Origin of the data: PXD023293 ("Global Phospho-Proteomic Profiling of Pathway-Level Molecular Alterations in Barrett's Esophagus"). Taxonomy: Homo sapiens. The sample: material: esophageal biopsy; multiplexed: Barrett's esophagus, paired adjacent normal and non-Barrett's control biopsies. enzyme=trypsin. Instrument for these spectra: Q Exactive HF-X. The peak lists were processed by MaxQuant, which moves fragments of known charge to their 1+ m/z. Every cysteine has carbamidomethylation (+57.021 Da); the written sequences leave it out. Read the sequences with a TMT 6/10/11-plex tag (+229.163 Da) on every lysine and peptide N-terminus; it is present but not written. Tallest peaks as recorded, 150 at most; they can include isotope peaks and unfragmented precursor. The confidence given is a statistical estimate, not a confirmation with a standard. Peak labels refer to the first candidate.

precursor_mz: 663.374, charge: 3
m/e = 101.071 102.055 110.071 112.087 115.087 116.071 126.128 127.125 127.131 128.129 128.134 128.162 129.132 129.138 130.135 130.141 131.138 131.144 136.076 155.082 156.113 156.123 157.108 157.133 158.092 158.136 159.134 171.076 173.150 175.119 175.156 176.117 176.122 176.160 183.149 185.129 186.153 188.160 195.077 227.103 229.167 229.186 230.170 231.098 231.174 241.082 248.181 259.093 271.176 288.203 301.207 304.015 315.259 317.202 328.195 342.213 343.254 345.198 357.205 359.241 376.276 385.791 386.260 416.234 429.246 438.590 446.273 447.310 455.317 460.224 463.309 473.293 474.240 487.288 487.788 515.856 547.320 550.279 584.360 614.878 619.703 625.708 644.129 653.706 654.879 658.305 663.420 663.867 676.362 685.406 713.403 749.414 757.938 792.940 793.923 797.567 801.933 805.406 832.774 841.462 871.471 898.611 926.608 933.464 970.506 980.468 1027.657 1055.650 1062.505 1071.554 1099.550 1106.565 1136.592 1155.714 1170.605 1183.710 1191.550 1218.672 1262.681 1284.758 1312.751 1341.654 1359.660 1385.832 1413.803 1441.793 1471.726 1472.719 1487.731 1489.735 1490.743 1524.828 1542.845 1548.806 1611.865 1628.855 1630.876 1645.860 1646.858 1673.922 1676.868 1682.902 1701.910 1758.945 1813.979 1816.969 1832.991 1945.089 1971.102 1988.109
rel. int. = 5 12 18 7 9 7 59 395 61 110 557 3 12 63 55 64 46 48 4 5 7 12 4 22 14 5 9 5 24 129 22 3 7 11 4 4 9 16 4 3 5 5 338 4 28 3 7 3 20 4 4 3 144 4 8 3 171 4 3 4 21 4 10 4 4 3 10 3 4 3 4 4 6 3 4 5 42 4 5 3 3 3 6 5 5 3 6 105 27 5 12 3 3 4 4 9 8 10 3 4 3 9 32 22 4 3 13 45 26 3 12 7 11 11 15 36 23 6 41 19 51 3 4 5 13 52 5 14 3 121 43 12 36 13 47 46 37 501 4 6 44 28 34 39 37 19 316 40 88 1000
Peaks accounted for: y1 +R 175.119 | y2 +I 288.203 | y3 +A 359.241 | y4 +S 446.273 | y5 +T 547.320 | y6 +E 676.362 | y7 +E 805.406 | y8 +Q 933.464 | y9 +E 1062.505 | y10 +E 1191.550 | y11 +K 1548.806 | y12 +P 1645.860 | b1 +I 343.254 | b3 +PK 797.567 | b4 +E 926.608 | b5 +E 1055.650 | b6 +Q 1183.710 | b7 +E 1312.751 | b8 +E 1441.793 | b9 +T 1542.845 | y1-H2O 157.108 | y1-NH3 158.092 | y2-NH3 271.176 | y3-NH3 342.213 | y4-NH3 429.246 | b9-H2O 1524.828 | b10-H2O 1611.865 | b11-H2O 1682.902 | a1 315.259 | a4 898.611 | a5 1027.657 | a6 1155.714 | a7 1284.758 | a8 1413.803 | p 1988.109 | internal PKE 584.360 | internal PKEE 713.403 | internal PKEEQ 841.462 | internal PKEEQE 970.506 | imm(Q) 101.071 | imm(E) 102.055 | imm(R-NH3) 112.087 | whole tag 230.170 | reporter ion 126.128 | reporter ion 127.125 | reporter ion 127.131 | reporter ion 128.129 | reporter ion 128.134 | reporter ion 129.132 | reporter ion 129.138 | reporter ion 130.135 | reporter ion 130.141 | reporter ion 131.138 | reporter ion 131.144 | y1 isotope 176.122 | whole tag isotope 231.174 | y12 isotope 1646.858
Leading candidate: IPKEEQEETSAIR
Assignment confidence: very strong
Mods: only the fixed ones; Theoretical neutral mass: 1987.0992 Da; Share of listed intensity explained: 75%; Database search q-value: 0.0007; From protein: Protein transport protein Sec24D (SEC24D, O94855); Precursor neutral mass: 1987.100 Da; Residues the ladder does not order: none